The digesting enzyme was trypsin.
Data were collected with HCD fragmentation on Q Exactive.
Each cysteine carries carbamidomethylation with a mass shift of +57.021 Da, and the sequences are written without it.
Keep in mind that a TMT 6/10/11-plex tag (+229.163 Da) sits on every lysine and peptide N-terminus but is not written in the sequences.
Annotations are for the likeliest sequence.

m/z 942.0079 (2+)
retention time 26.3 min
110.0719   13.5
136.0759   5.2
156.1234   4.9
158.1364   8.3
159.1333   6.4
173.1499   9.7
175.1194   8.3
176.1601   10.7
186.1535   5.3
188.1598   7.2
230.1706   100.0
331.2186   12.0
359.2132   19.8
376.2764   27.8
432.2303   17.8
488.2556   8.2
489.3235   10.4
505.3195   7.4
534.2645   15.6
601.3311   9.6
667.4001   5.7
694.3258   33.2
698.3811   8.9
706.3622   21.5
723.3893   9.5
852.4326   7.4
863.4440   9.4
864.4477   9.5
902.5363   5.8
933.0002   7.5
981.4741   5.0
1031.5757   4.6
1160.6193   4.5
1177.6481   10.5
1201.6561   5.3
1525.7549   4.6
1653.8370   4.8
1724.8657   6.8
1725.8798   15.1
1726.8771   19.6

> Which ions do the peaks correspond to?
230.1706 (tag ion), 331.2186 (a1), 359.2132 (b1), 376.2764 (y1), 488.2556 (b2), 505.3195 (y2), 698.3811 (y7 2+), 706.3622 (y3-NH3), 723.3893 (y3), 852.4326 (y4), 902.5363 (b4), 933.0002 (prec-H2O 2+), 981.4741 (y5), 1031.5757 (b5), 1160.6193 (b6)

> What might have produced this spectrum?
EEGKEEW[Dioxidation]EK - 90%

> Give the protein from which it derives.
Titin (Ttn, A2ASS6), residues 18250 to 18258.